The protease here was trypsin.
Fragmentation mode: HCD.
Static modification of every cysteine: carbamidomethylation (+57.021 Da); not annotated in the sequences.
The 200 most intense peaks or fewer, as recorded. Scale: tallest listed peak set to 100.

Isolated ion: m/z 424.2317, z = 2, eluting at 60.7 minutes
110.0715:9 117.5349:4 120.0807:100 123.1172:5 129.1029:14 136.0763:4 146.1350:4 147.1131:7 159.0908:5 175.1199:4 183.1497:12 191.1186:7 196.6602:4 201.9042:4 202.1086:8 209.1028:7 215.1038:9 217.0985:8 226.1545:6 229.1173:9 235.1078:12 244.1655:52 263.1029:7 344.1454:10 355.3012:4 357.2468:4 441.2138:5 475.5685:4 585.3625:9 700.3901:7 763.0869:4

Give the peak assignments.
y1 at 147.1131; y2 at 244.1655; y3 at 357.2468; y5 at 585.3625; y6 at 700.3901; b2 at 263.1029; y1-H2O at 129.1029; y2-H2O at 226.1545; a2 at 235.1078; int(DV) at 215.1038; int(VE) at 229.1173; int(DVE) at 344.1454; imm. F at 120.0807

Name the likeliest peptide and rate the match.
FDVELPK (prob. 98%)